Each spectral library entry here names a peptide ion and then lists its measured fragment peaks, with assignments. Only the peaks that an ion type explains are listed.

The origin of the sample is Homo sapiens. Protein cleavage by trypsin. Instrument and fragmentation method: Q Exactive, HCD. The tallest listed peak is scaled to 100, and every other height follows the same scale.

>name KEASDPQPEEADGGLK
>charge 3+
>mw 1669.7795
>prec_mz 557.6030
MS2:
[531.243, 100%] b5, [915.444, 50%] y9, [129.103, 49%] y1-H2O, [226.119, 36%] int(PQ), [374.241, 28%] y4, [458.226, 26%] y9^2, [689.349, 22%] y7, [227.103, 20%] int(PE), [199.108, 18%] int(PE-CO), [101.072, 18%] Imm-Q,
[147.113, 16%] y1, [513.231, 14%] b5-H2O, [756.355, 14%] b7, [818.390, 14%] y8, [560.306, 13%] y6, [130.087, 11%] y1-NH3, [489.269, 10%] y5, [102.056, 8%] Imm-E, [240.135, 8%] b2-H2O, [356.146, 8%] int(PEE),
[542.210, 7%] int(PEEAD), [314.652, 7%] b6^2, [141.066, 6%] int(AS-H2O), [800.380, 6%] y8-H2O, [258.146, 5%] b2, [187.072, 5%] int(AD), [628.294, 5%] b6, [159.077, 5%] int(AS), [398.204, 5%] b4-H2O, [671.341, 5%] y7-H2O,
[198.124, 4%] int(PQ-CO), [329.184, 4%] b3, [449.221, 4%] y9-H2O^2, [416.214, 3%] b4, [427.186, 3%] int(PEEA), [317.219, 3%] y3
END
Estimated confidence: 0.99

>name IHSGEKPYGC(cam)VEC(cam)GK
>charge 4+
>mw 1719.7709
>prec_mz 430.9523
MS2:
[129.103, 100%] y1-H2O, [251.151, 67%] b2, [475.198, 62%] y4-H2O, [110.072, 60%] Imm-H, [364.167, 56%] y3, [136.076, 55%] Imm-Y, [493.208, 45%] y4, [133.043, 40%] Imm-C(cam), [204.135, 37%] y2, [102.056, 36%] Imm-E,
[147.113, 28%] y1, [130.087, 21%] y1-NH3, [565.257, 19%] b10^2, [186.124, 18%] y2-H2O, [485.248, 18%] b9^2, [556.255, 11%] b10-H2O^2, [223.156, 11%] a2, [592.276, 10%] y5, [338.183, 10%] b3, [524.249, 9%] b5,
[346.154, 7%] y3-H2O, [347.139, 7%] y3-NH3, [318.146, 7%] int(PYG)
END
Estimated confidence: 0.99

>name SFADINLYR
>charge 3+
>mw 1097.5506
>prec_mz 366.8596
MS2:
[207.113, 100%] a2, [120.081, 78%] Imm-F, [175.120, 55%] y1, [338.184, 54%] y2, [235.108, 52%] b2, [136.076, 39%] Imm-Y, [548.284, 37%] y4-NH3, [451.268, 27%] y3, [421.174, 21%] b4, [306.146, 15%] b3,
[565.313, 13%] y4, [158.093, 9%] y1-NH3, [321.156, 9%] y2-NH3, [334.140, 7%] int(FAD), [661.366, 7%] y5-NH3, [187.072, 7%] int(AD), [159.077, 5%] int(AD-CO), [219.114, 5%] int(FA), [191.118, 5%] int(FA-CO), [228.135, 5%] int(IN)
END
Estimated confidence: 0.99

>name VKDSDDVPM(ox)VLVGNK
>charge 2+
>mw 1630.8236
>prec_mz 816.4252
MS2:
[129.103, 100%] y1-H2O, [873.488, 44%] y8, [318.178, 33%] y3, [759.354, 25%] b7, [809.491, 23%] y8-CH4SO, [784.421, 22%] parent-CH4SO^2, [228.171, 21%] b2, [417.246, 18%] y4, [1404.674, 18%] y13, [660.286, 17%] b6,
[766.887, 15%] y14^2, [530.331, 14%] y5, [1340.671, 12%] y13-CH4SO, [343.199, 12%] b3, [545.258, 9%] b5, [972.557, 8%] y9, [734.889, 8%] y14-CH4SO^2, [147.113, 7%] y1, [1087.582, 6%] y10, [1289.641, 6%] y12,
[556.318, 6%] int(PM(ox)VLV), [261.156, 6%] y2, [457.249, 5%] int(PM(ox)VL), [629.401, 5%] y6, [1215.600, 5%] b11, [731.359, 5%] a7, [642.273, 5%] b6-H2O, [741.340, 5%] b7-H2O, [344.164, 5%] int(VPM(ox)), [908.563, 5%] y9-CH4SO,
[1225.644, 4%] y12-CH4SO, [244.130, 4%] y2-NH3, [1314.664, 4%] b12, [1202.616, 4%] y11, [433.121, 4%] int(DSDD), [807.413, 3%] parent-H2O^2, [1102.507, 3%] b10, [1023.580, 3%] y10-CH4SO, [502.225, 3%] b9^2, [1151.605, 3%] b11-CH4SO,
[856.466, 3%] y8-NH3, [245.096, 3%] int(PM(ox)), [1003.444, 3%] b9, [130.087, 2%] y1-NH3, [301.152, 2%] y3-NH3, [211.144, 2%] b2-NH3, [325.187, 2%] b3-H2O
END
Estimated confidence: 0.99